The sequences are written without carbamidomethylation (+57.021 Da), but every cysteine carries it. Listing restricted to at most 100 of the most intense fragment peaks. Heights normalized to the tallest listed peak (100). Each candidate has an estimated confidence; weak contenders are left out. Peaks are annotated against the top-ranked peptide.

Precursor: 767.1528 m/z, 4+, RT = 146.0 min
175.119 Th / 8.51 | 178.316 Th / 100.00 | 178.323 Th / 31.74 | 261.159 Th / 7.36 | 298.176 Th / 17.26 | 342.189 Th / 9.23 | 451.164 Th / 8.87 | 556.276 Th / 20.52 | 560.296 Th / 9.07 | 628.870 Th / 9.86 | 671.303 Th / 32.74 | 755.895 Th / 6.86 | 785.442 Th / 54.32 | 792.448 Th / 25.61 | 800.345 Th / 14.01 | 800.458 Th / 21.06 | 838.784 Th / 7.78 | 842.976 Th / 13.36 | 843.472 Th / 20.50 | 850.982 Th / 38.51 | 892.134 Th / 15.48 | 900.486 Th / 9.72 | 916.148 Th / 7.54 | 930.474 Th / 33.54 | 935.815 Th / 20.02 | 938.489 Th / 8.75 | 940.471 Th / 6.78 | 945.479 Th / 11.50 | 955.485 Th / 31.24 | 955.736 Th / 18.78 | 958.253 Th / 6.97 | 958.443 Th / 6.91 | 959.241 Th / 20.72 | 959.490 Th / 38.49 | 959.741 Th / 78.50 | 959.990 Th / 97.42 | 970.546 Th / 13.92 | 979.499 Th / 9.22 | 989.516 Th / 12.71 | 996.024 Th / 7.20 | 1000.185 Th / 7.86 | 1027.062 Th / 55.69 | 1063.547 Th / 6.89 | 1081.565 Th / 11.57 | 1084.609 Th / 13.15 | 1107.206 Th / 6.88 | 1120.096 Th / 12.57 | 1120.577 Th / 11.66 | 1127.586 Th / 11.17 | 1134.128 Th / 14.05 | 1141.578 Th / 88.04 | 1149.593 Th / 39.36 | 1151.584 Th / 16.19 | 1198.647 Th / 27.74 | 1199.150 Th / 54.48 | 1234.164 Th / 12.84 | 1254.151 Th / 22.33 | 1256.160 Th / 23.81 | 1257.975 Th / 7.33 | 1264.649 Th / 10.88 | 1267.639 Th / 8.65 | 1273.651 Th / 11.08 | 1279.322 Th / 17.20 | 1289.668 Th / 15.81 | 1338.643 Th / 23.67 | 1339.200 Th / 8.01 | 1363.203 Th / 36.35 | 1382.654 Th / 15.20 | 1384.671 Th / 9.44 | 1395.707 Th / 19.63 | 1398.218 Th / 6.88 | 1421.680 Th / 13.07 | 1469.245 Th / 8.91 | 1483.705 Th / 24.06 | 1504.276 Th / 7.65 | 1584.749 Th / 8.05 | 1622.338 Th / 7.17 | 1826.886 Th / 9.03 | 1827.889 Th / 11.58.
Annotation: [(261.159, "b2"), (342.189, "z3"), (556.276, "c4"), (560.296, "z5"), (628.870, "y12^2"), (671.303, "c5"), (785.442, "z7"), (792.448, "z15^2"), (800.345, "c6"), (800.458, "y15^2"), (842.976, "z16^2"), (843.472, "z16^2 13C"), (850.982, "y16^2"), (892.134, "z24^3"), (900.486, "z17^2"), (930.474, "z25^3"), (935.815, "y25^3"), (979.499, "c26^3"), (1027.062, "z19^2"), (1134.128, "z21^2"), (1141.578, "c20^2"), (1198.647, "z22^2"), (1199.150, "z22^2 13C"), (1254.151, "c22^2"), (1256.160, "z23^2"), (1267.639, "c10"), (1289.668, "c23^2"), (1363.203, "c24^2"), (1382.654, "c11"), (1483.705, "c12"), (1584.749, "c13"), (1826.886, "c15"), (1827.889, "c15 13C")]
Ranked matches:
1. LFDYDETIRPDTTLESLAALKPAFNPK (75%)
2. IFDYDETIRPDTTLESLAALKPAFNPK (25%)
Neutral mass: 3064.582 Da

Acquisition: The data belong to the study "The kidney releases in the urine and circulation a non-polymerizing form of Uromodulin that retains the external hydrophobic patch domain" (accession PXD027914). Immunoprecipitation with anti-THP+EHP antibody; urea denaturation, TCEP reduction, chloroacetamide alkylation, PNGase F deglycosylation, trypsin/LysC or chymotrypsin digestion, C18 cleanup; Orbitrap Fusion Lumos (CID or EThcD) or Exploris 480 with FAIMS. Recorded for this sample: organism: Homo sapiens; method: Orbitrap Fusion Lumos, trypsin digest, EThcD. The enzyme used for digestion was trypsin. Fragmentation = EThcD.